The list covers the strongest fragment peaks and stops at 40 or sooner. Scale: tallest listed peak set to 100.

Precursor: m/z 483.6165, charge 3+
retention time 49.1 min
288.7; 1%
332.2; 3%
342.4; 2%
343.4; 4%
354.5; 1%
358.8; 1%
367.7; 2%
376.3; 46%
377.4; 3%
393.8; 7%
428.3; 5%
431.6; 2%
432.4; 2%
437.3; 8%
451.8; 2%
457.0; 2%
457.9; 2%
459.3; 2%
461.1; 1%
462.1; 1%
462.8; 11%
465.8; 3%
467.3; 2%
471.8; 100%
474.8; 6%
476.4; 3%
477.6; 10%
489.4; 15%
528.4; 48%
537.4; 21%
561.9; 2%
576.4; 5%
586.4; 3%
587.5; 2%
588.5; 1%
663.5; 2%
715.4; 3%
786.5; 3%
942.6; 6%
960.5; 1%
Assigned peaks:
m/z 376.3: y1 +K[TMT6plex]
m/z 489.4: y2 +L
m/z 576.4: y3 +S
m/z 663.5: y4 +S
m/z 332.2: y4++
m/z 586.4: b3 +[TMT6plex]-QDI
m/z 715.4: b4 +E
m/z 786.5: b5 +A
m/z 393.8: b5++
m/z 437.3: b6++ +S
m/z 960.5: b7 +S
m/z 428.3: b6-H2O++
m/z 942.6: b7-H2O
m/z 471.8: b7-H2O++
m/z 528.4: b8-H2O++
m/z 537.4: b8++ or y8-H2O++
m/z 477.6: parent-H2O+++
m/z 377.4: y1 isotope
Top hit: [TMT6plex]-QDIEASSLK[TMT6plex]
Confidence in the match: 0.99
Competing matches: none
Formula: C57[13C]8H111N13[15N]2O21
Mass error: -0.8 ppm
Intensity explained: 84%
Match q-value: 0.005
Protein match: Zinc finger-containing ubiquitin peptidase 1 (ZUP1, Q96AP4)
Position in protein: 526-534
Measured neutral mass: 1447.828 Da
Order taken from the database: Q1-I3

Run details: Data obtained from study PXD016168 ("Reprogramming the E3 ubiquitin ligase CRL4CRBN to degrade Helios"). The sample was taken from Homo sapiens. Sample details: run type: fraction series; strain: Jurkat; material: cells; health: T-cell acute lymphoblastic leukemia cell line; time: 4 hours; tmt channels: vehicle (DMSO) x3, ALV1 1 µM, ALV2 1 µM; fraction: 17. Cleavage enzyme: trypsin. The instrument in this experiment was Orbitrap Fusion Lumos; ions were fragmented by CID. Fragments were measured at unit resolution, so match them within 0.5 m/z.